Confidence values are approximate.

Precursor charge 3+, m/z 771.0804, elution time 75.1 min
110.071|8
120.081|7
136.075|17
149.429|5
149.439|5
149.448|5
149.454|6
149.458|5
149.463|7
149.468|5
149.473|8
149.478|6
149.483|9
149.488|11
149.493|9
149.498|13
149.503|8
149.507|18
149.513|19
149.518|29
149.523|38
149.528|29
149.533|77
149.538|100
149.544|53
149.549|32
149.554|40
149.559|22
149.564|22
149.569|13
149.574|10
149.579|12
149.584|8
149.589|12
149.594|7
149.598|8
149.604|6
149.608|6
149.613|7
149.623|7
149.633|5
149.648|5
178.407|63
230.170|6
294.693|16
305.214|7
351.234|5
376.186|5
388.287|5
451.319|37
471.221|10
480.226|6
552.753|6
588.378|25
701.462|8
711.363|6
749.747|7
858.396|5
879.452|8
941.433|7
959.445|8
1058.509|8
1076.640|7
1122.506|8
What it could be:
* [TMTpro]-YNEM[Oxidation]TYIFDLLHK[TMTpro]	99%
Elemental formula: C95[13C]14H165N19[15N]4O29S; Calculated mass: 2310.2215 Da; Precursor error: -0.9 ppm; Matched intensity: 19%; Backbone bonds with an ion: 8 of 12; Species: Homo sapiens; Precursor neutral mass: 2310.219 Da
Fragment annotation:
m/z 110.07: immonium H
m/z 120.08: immonium F
m/z 136.08: immonium Y
m/z 294.69: y2++
m/z 305.21: whole tag
m/z 351.23: y3++
m/z 451.32: y1+
m/z 588.38: y2+
m/z 701.46: y3+
m/z 711.36: b3+
m/z 749.75: p-CH4SO+++
m/z 858.40: b4+
m/z 941.43: b5-H2O+
m/z 959.45: b5+
m/z 1058.51: b6-CH4SO+
m/z 1076.64: y6+
m/z 1122.51: b6+

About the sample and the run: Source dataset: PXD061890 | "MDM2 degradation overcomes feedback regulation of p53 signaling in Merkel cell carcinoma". The specimen is from Homo sapiens. Digested with trypsin. Fragmentation by HCD; spectra measured on Orbitrap Fusion Lumos.